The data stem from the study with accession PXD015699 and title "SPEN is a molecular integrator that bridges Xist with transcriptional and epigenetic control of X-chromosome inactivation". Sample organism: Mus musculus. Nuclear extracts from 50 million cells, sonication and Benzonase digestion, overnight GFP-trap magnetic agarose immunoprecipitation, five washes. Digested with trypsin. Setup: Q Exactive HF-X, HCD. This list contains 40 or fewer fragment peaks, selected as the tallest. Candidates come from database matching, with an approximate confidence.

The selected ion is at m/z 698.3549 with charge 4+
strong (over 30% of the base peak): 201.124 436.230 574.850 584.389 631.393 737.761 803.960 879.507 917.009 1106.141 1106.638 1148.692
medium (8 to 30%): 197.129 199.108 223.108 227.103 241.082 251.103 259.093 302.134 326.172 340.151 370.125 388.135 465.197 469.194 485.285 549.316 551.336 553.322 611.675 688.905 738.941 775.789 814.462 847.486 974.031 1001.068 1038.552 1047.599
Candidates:
1. EVEEEVENPEMVDLPEKLKHQLR | 90%
Modifications: none | Precursor error: -0.0 ppm | Share of listed intensity explained: 41% | Bond coverage: 8 of 22 | Source protein: Metastasis-associated protein MTA1 (Mta1, Q8K4B0) | Neutral mass: 2789.390 Da
Fragment annotation: a2 (201.124); internal DLP (326.172); b3-H2O (340.151); internal EEE-H2O (370.125); internal EEE (388.135); b4-H2O (469.194); y4 (553.322); y9^2 (574.850); y15^3 (611.675); y10^2 (631.393); y11^2 (688.905); y13^2 (803.960); y15^2 (917.009); y16^2 (974.031); y17^2 (1038.552); y9 (1148.692)